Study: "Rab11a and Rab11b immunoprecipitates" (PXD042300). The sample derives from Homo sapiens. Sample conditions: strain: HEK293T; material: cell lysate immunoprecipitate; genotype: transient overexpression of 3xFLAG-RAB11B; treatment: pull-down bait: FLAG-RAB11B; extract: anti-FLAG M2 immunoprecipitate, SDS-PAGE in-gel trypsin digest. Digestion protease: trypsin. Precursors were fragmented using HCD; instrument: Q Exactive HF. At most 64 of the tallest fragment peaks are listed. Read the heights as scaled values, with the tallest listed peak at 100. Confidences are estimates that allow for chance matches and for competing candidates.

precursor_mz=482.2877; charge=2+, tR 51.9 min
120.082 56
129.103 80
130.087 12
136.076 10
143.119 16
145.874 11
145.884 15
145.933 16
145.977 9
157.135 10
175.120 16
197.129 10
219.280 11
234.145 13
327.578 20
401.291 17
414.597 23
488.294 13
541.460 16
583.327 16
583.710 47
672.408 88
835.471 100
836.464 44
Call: KYGVDLIR
ID confidence: 0.85
Mods: none
Elemental formula: C44H74N12O12
Monoisotopic mass: 962.5549 Da
Precursor mass error: +6.1 ppm
Matched intensity: 34%
Backbone bonds with an ion: 4 of 7
Source protein: WD repeat-containing protein 82 (WDR82, Q6UXN9)
Position in protein: 63-70
Organism: Homo sapiens
Neutral mass: 962.561 Da
Order taken from the database: G3-D5
Annotation:
136.076  Y immonium
175.120  y1
401.291  y3
672.408  y6
835.471  y7